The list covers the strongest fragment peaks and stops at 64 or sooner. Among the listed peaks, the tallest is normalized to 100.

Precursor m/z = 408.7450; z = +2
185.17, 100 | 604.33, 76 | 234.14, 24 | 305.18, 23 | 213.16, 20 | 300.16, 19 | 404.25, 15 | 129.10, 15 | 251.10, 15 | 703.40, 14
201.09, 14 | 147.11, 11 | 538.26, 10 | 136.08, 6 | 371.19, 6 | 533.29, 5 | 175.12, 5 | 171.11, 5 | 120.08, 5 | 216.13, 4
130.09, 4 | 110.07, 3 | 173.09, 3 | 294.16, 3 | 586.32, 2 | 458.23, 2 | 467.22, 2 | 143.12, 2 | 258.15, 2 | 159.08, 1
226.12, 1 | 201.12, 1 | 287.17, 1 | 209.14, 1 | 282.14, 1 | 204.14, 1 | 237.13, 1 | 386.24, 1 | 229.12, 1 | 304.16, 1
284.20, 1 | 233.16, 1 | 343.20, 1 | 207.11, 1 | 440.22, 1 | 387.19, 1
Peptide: LVAEVASK
Confidence in the match: very strong, 99%
Calculated mass: 815.4753 Da
Precursor error: +0.2 ppm
Protein match: Chaperonin GroEL (groEL, P28598)
Position in protein: 72-79
Taxon: Bacillus subtilis
Precursor neutral mass: 815.475 Da
Order not shown by the fragments: none
Interpreted peaks:
185.17, 100 a2 | 604.33, 76 y6 | 234.14, 24 y2 | 305.18, 23 y3 | 213.16, 20 b2 | 300.16, 19 int. VAE | 404.25, 15 y4 | 129.10, 15 y1-18 | 251.10, 15 ? | 703.40, 14 y7
201.09, 14 int. AE | 147.11, 11 y1 | 538.26, 10 ? | 136.08, 6 ? | 371.19, 6 int. AEVA | 533.29, 5 y5 | 175.12, 5 ? | 171.11, 5 int. VA | 120.08, 5 ? | 216.13, 4 y2-18
130.09, 4 y1-17 | 110.07, 3 ? | 173.09, 3 int. AE-28 | 294.16, 3 y6-17^2+ | 586.32, 2 y6-18 | 458.23, 2 ? | 467.22, 2 ? | 143.12, 2 int. VA-28 | 258.15, 2 y5-18^2+ | 159.08, 1 int. AS
226.12, 1 ? | 201.12, 1 int. EV-28 | 287.17, 1 y3-18 | 209.14, 1 ? | 282.14, 1 int. VAE-18 | 204.14, 1 ? | 237.13, 1 ? | 386.24, 1 y4-18 | 229.12, 1 int. EV | 304.16, 1 ?
284.20, 1 b3 | 233.16, 1 ? | 343.20, 1 y7-18^2+ | 207.11, 1 ? | 440.22, 1 ? | 387.19, 1 int. EVAS

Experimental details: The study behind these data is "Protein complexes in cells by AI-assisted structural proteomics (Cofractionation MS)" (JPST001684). Sample source (organism): Bacillus subtilis subsp. subtilis str. 168. Sample conditions: strain: 168. The peptides come from proteins digested with trypsin. Which instrument? Q Exactive.